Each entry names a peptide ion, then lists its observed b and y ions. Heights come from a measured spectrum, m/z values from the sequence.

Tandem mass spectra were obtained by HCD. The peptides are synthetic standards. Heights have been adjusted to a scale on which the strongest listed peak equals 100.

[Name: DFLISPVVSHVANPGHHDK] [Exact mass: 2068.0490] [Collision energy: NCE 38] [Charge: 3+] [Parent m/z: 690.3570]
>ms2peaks
x = 147.1128; I = 4; ion = y1
x = 262.1397; I = 6; ion = y2
x = 263.1026; I = 100; ion = b2
x = 376.1867; I = 31; ion = b3
x = 399.1987; I = 29; ion = y3
x = 489.2708; I = 2; ion = b4
x = 536.2576; I = 7; ion = y4
x = 548.2953; I = 1; ion = b10(2+)
x = 556.2732; I = 5; ion = y10(2+)
x = 593.2791; I = 2; ion = y5
x = 599.7892; I = 5; ion = y11(2+)
x = 649.3234; I = 8; ion = y12(2+)
x = 690.3318; I = 52; ion = y6
x = 747.3840; I = 13; ion = y14(2+)
x = 790.9000; I = 13; ion = y15(2+)
x = 804.3748; I = 12; ion = y7
x = 847.4421; I = 4; ion = y16(2+)
x = 875.4119; I = 31; ion = y8
x = 974.4802; I = 19; ion = y9
x = 1095.5834; I = 2; ion = b10
x = 1111.5392; I = 14; ion = y10
x = 1198.5712; I = 19; ion = y11
x = 1297.6396; I = 7; ion = y12

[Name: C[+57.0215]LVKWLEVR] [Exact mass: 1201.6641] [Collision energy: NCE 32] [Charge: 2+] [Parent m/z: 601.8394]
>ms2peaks
x = 175.1190; I = 25; ion = y1
x = 251.1463; I = 1; ion = b4(2+)
x = 274.1220; I = 100; ion = b2
x = 274.1874; I = 63; ion = y2
x = 373.1904; I = 40; ion = b3
x = 403.2299; I = 10; ion = y3
x = 415.7478; I = 14; ion = y6(2+)
x = 465.2820; I = 9; ion = y7(2+)
x = 501.2854; I = 4; ion = b4
x = 516.3140; I = 34; ion = y4
x = 521.8240; I = 7; ion = y8(2+)
x = 687.3647; I = 6; ion = b5
x = 702.3933; I = 97; ion = y5
x = 800.4487; I = 4; ion = b6
x = 830.4883; I = 88; ion = y6
x = 929.5567; I = 69; ion = y7
x = 1028.5597; I = 2; ion = b8
x = 1042.6407; I = 3; ion = y8

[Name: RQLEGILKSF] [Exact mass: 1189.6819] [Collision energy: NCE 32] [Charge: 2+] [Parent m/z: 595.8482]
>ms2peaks
x = 166.0863; I = 9; ion = y1
x = 253.1183; I = 16; ion = y2
x = 285.1670; I = 1; ion = b2
x = 292.6612; I = 1; ion = b5(2+)
x = 349.2032; I = 1; ion = b6(2+)
x = 381.2133; I = 17; ion = y3
x = 398.2510; I = 2; ion = b3
x = 405.7452; I = 1; ion = b7(2+)
x = 469.7927; I = 1; ion = b8(2+)
x = 494.2973; I = 4; ion = y4
x = 513.3087; I = 36; ion = b9(2+)
x = 527.2936; I = 8; ion = b4
x = 584.3151; I = 16; ion = b5
x = 664.4028; I = 1; ion = y6
x = 697.3992; I = 58; ion = b6
x = 793.4454; I = 3; ion = y7
x = 810.4832; I = 100; ion = b7
x = 938.5782; I = 24; ion = b8
x = 1034.5880; I = 1; ion = y9

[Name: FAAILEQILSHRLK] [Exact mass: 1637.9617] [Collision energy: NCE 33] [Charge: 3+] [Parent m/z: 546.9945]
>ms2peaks
x = 147.1128; I = 10; ion = y1
x = 219.1128; I = 41; ion = b2
x = 260.1969; I = 6; ion = y2
x = 290.1499; I = 21; ion = b3
x = 377.2401; I = 1; ion = y6(2+)
x = 403.2340; I = 4; ion = b4
x = 416.2980; I = 3; ion = y3
x = 433.7822; I = 1; ion = y7(2+)
x = 497.8115; I = 5; ion = y8(2+)
x = 553.3569; I = 7; ion = y4
x = 562.3328; I = 17; ion = y9(2+)
x = 618.8748; I = 47; ion = y10(2+)
x = 640.3889; I = 15; ion = y5
x = 645.3607; I = 2; ion = b6
x = 675.4168; I = 32; ion = y11(2+)
x = 710.9354; I = 100; ion = y12(2+)
x = 746.4539; I = 37; ion = y13(2+)
x = 753.4730; I = 12; ion = y6
x = 866.5571; I = 5; ion = y7
x = 994.6156; I = 4; ion = y8
x = 1123.6582; I = 4; ion = y9
x = 1236.7423; I = 2; ion = y10

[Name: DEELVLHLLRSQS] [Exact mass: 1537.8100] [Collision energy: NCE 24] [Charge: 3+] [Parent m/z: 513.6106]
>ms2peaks
x = 106.0499; I = 2; ion = y1
x = 245.0768; I = 34; ion = b2
x = 321.1405; I = 1; ion = y3
x = 352.2085; I = 1; ion = y6(2+)
x = 374.1194; I = 11; ion = b3
x = 418.7111; I = 1; ion = b7(2+)
x = 420.7379; I = 6; ion = y7(2+)
x = 477.2800; I = 13; ion = y8(2+)
x = 487.2035; I = 3; ion = b4
x = 526.8142; I = 26; ion = y9(2+)
x = 583.3562; I = 43; ion = y10(2+)
x = 586.2719; I = 1; ion = b5
x = 590.3256; I = 3; ion = y5
x = 647.8775; I = 100; ion = y11(2+)
x = 703.4097; I = 5; ion = y6
x = 712.3988; I = 3; ion = y12(2+)
x = 717.3910; I = 4; ion = b12(2+)
x = 840.4686; I = 2; ion = y7
x = 953.5527; I = 1; ion = y8

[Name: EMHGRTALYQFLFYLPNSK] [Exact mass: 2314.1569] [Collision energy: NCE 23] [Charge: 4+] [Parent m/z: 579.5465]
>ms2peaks
x = 147.1128; I = 1; ion = y1
x = 223.1239; I = 3; ion = y4(2+)
x = 279.6659; I = 3; ion = y5(2+)
x = 361.1976; I = 3; ion = y6(2+)
x = 396.5257; I = 6; ion = b10(3+)
x = 398.1493; I = 1; ion = b3
x = 434.7318; I = 10; ion = y7(2+)
x = 445.2405; I = 45; ion = y4
x = 445.5485; I = 2; ion = b11(3+)
x = 448.7240; I = 1; ion = b8(2+)
x = 483.2432; I = 4; ion = b12(3+)
x = 491.2738; I = 1; ion = y8(2+)
x = 530.2557; I = 5; ion = b9(2+)
x = 532.2660; I = 2; ion = b13(3+)
x = 558.3246; I = 20; ion = y5
x = 594.2849; I = 71; ion = b10(2+)
x = 667.8192; I = 100; ion = b11(2+)
x = 710.3690; I = 4; ion = y11(2+)
x = 721.3879; I = 43; ion = y6
x = 724.3612; I = 48; ion = b12(2+)
x = 797.8954; I = 28; ion = b13(2+)
x = 868.4564; I = 54; ion = y7
x = 879.4271; I = 11; ion = b14(2+)
x = 896.4407; I = 1; ion = b8
x = 981.5404; I = 3; ion = y8
x = 1059.5040; I = 1; ion = b9
x = 1128.6088; I = 1; ion = y9
x = 1187.5626; I = 2; ion = b10

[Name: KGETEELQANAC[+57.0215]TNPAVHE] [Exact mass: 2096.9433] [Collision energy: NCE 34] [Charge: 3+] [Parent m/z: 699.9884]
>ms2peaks
x = 148.0604; I = 7; ion = y1
x = 186.1237; I = 3; ion = b2
x = 276.6425; I = 10; ion = y5(2+)
x = 285.1194; I = 100; ion = y2
x = 315.1663; I = 6; ion = b3
x = 333.6639; I = 2; ion = y6(2+)
x = 337.6532; I = 3; ion = b6(2+)
x = 384.1878; I = 31; ion = y3
x = 394.1953; I = 8; ion = b7(2+)
x = 416.2140; I = 5; ion = b4
x = 455.2249; I = 8; ion = y4
x = 458.2245; I = 11; ion = b8(2+)
x = 464.2031; I = 3; ion = y8(2+)
x = 493.7431; I = 7; ion = b9(2+)
x = 545.2566; I = 15; ion = b5
x = 550.7646; I = 2; ion = b10(2+)
x = 552.2776; I = 80; ion = y5
x = 586.2831; I = 20; ion = b11(2+)
x = 656.2910; I = 10; ion = y12(2+)
x = 666.3206; I = 17; ion = y6
x = 674.2991; I = 72; ion = b6
x = 767.3682; I = 22; ion = y7
x = 787.3832; I = 53; ion = b7
x = 915.4418; I = 30; ion = b8
x = 927.3989; I = 17; ion = y8
x = 986.4789; I = 17; ion = b9
x = 998.4360; I = 10; ion = y9
x = 1100.5219; I = 6; ion = b10
x = 1112.4789; I = 5; ion = y10
x = 1171.5590; I = 6; ion = b11
x = 1183.5160; I = 4; ion = y11

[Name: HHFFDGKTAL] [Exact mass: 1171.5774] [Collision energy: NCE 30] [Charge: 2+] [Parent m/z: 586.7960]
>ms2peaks
x = 132.1019; I = 100; ion = y1
x = 203.1390; I = 10; ion = y2
x = 275.1251; I = 63; ion = b2
x = 422.1935; I = 9; ion = b3
x = 432.2816; I = 4; ion = y4
x = 435.2063; I = 11; ion = b7(2+)
x = 485.7301; I = 15; ion = b8(2+)
x = 518.2665; I = 37; ion = y9(2+)
x = 521.2487; I = 25; ion = b9(2+)
x = 684.2889; I = 16; ion = b5
x = 741.3104; I = 9; ion = b6
x = 751.3985; I = 13; ion = y7
x = 869.4053; I = 21; ion = b7
x = 898.4669; I = 24; ion = y8
x = 1035.5258; I = 10; ion = y9

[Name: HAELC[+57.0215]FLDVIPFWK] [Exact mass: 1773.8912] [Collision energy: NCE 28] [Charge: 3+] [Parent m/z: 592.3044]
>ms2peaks
x = 147.1128; I = 3; ion = y1
x = 209.1033; I = 3; ion = b2
x = 289.1603; I = 7; ion = y4(2+)
x = 306.1339; I = 11; ion = b5(2+)
x = 333.1921; I = 15; ion = y2
x = 338.1459; I = 4; ion = b3
x = 345.7023; I = 2; ion = y5(2+)
x = 379.6682; I = 6; ion = b6(2+)
x = 436.2102; I = 9; ion = b7(2+)
x = 451.2299; I = 12; ion = b4
x = 480.2605; I = 4; ion = y3
x = 493.7237; I = 5; ion = b8(2+)
x = 509.2920; I = 1; ion = y8(2+)
x = 543.2579; I = 1; ion = b9(2+)
x = 577.3133; I = 100; ion = y4
x = 599.7999; I = 1; ion = b10(2+)
x = 611.2606; I = 55; ion = b5
x = 690.3973; I = 30; ion = y5
x = 758.3290; I = 76; ion = b6
x = 789.4658; I = 19; ion = y6
x = 871.4131; I = 7; ion = b7
x = 904.4927; I = 65; ion = y7
x = 986.4400; I = 32; ion = b8
x = 1017.5768; I = 12; ion = y8
x = 1085.5084; I = 14; ion = b9
x = 1164.6451; I = 2; ion = y9
x = 1198.5925; I = 2; ion = b10

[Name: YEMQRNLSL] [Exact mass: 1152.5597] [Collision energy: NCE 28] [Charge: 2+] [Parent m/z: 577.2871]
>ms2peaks
x = 132.1019; I = 13; ion = y1
x = 219.1339; I = 36; ion = y2
x = 293.1132; I = 55; ion = b2
x = 332.2180; I = 1; ion = y3
x = 411.6818; I = 11; ion = b6(2+)
x = 424.1537; I = 3; ion = b3
x = 431.2342; I = 3; ion = y7(2+)
x = 468.2238; I = 11; ion = b7(2+)
x = 511.7398; I = 9; ion = b8(2+)
x = 602.3621; I = 15; ion = y5
x = 708.3134; I = 7; ion = b5
x = 730.4206; I = 25; ion = y6
x = 822.3563; I = 22; ion = b6
x = 861.4611; I = 100; ion = y7
x = 935.4404; I = 36; ion = b7
x = 990.5037; I = 24; ion = y8
x = 1022.4724; I = 14; ion = b8

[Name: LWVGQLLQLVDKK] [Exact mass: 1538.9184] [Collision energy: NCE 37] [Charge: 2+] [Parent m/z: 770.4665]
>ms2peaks
x = 147.1128; I = 10; ion = y1
x = 275.2078; I = 25; ion = y2
x = 300.1707; I = 100; ion = b2
x = 390.2347; I = 16; ion = y3
x = 399.2391; I = 8; ion = b3
x = 456.2605; I = 5; ion = b4
x = 489.3031; I = 11; ion = y4
x = 571.3506; I = 2; ion = y10(2+)
x = 584.3191; I = 4; ion = b5
x = 602.3872; I = 14; ion = y5
x = 697.4032; I = 5; ion = b6
x = 697.4138; I = 5; ion = b12(2+)
x = 730.4457; I = 13; ion = y6
x = 843.5298; I = 23; ion = y7
x = 956.6139; I = 15; ion = y8
x = 1084.6725; I = 3; ion = y9
x = 1141.6940; I = 46; ion = y10
x = 1240.7623; I = 32; ion = y11

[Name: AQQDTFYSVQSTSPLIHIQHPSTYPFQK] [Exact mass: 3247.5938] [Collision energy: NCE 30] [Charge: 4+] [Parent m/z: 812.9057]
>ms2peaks
x = 147.1128; I = 13; ion = y1
x = 200.1030; I = 100; ion = b2
x = 275.1714; I = 15; ion = y2
x = 328.1616; I = 17; ion = b3
x = 422.2398; I = 4; ion = y3
x = 443.1885; I = 14; ion = b4
x = 484.2478; I = 15; ion = y8(2+)
x = 519.2925; I = 97; ion = y4
x = 544.2361; I = 12; ion = b5
x = 602.6614; I = 21; ion = y15(3+)
x = 682.3559; I = 23; ion = y5
x = 691.3046; I = 25; ion = b6
x = 741.8781; I = 56; ion = y12(2+)
x = 783.4036; I = 11; ion = y6
x = 798.4201; I = 22; ion = y13(2+)
x = 854.3679; I = 12; ion = b7
x = 854.9621; I = 5; ion = y14(2+)
x = 870.4356; I = 11; ion = y7
x = 903.4885; I = 92; ion = y15(2+)
x = 941.4000; I = 6; ion = b8
x = 947.0045; I = 52; ion = y16(2+)
x = 967.4883; I = 71; ion = y8
x = 997.5283; I = 45; ion = y17(2+)
x = 1041.0443; I = 82; ion = y18(2+)
x = 1104.5472; I = 21; ion = y9
x = 1105.0736; I = 37; ion = y19(2+)
x = 1154.6079; I = 17; ion = y20(2+)
x = 1198.1239; I = 27; ion = y21(2+)
x = 1232.6058; I = 16; ion = y10
x = 1233.6061; I = 10; ion = b22(2+)
x = 1279.6555; I = 10; ion = y22(2+)
x = 1345.6899; I = 17; ion = y11
x = 1482.7488; I = 21; ion = y12